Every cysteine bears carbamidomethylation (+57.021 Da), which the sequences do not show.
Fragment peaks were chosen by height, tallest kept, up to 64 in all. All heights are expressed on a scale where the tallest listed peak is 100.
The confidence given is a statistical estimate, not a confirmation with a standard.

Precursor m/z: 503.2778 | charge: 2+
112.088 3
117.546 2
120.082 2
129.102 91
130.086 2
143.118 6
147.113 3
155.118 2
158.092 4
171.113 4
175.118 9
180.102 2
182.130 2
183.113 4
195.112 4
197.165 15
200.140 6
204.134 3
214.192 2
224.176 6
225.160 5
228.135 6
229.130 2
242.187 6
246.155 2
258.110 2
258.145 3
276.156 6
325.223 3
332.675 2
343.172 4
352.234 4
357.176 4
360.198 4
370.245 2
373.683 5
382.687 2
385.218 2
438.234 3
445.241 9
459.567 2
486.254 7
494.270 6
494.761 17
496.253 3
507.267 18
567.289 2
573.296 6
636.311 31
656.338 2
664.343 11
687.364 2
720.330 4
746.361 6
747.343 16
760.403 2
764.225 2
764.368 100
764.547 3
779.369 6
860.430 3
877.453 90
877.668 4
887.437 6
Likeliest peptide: KLQEFNAR (very high)
Modifications: none | Theoretical neutral mass: 1004.5403 Da | Share of listed intensity explained: 59% | Precursor neutral mass: 1004.541 Da
Ions assigned:
175.118 → y1
246.155 → y2
360.198 → y3
507.267 → y4
636.311 → y5
764.368 → y6
382.687 → y6++
877.453 → y7
242.187 → b2
370.245 → b3
760.403 → b6
158.092 → y1-NH3
229.130 → y2-NH3
343.172 → y3-NH3
746.361 → y6-H2O
747.343 → y6-NH3
373.683 → y6-H2O++
860.430 → y7-NH3
224.176 → b2-H2O
225.160 → b2-NH3
352.234 → b3-H2O
214.192 → a2
494.270 → p-H2O++
494.761 → p-NH3++
258.110 → internal-QE
112.088 → immonium R-NH3
120.082 → immonium F

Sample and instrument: The study covers Homo sapiens and Mus musculus. Recorded for this sample: strain: C57BL/6; material: cerebellum; genotype: wild type; extract: whole tissue lysate (8 M urea); method: Orbitrap Exploris 480. Digest: trypsin. Fragmentation technique: HCD.